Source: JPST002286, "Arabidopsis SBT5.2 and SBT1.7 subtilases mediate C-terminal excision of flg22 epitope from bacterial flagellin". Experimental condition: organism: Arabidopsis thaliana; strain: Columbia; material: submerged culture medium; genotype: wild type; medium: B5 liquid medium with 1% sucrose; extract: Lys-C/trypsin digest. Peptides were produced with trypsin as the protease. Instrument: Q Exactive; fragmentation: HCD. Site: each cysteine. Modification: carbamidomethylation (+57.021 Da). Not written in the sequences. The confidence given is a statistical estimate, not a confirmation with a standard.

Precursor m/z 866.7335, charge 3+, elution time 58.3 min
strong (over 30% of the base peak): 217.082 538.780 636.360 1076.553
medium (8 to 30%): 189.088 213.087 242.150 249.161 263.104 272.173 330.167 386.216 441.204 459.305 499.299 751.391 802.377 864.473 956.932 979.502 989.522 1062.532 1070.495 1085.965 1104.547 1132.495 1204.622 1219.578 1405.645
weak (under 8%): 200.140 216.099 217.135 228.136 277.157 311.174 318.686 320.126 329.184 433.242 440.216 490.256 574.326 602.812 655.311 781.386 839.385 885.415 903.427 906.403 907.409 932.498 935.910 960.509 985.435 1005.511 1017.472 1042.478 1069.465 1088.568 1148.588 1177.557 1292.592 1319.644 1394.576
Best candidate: FPGTGNLDTGGDFDGAPDIDHLNPR
Match confidence: 98%
Other contenders: none in contention
Mods: none
Elemental formula: C112H164N32O40
Calculated mass: 2597.1783 Da
Mass error: +0.2 ppm
Matched intensity: 69%
Bond coverage: 15 of 24
Measured neutral mass: 2597.179 Da
Order not fixed by the main ion series: F1-P2, G3-D8, G15-A16, P24-R25
Assignments:
189.088 int DT-CO
200.140 int NL-CO
213.087 int PD
216.099 int GTG
217.082 int DT
217.135 a2
228.136 int NL
263.104 int DF
272.173 y2
318.686 y5++
320.126 int GDF
330.167 int LDT
386.216 y3
441.204 int PDID
490.256 y8++
499.299 y4
538.780 y9++
602.812 y11++
636.360 y5
751.391 y6
802.377 b8
839.385 y16-H2O++
864.473 y7
885.415 b9-H2O
903.427 b9
979.502 y8
1017.472 b11
1076.553 y9
1132.495 b12
1177.557 y23++
1204.622 y11
1319.644 y12
1394.576 b14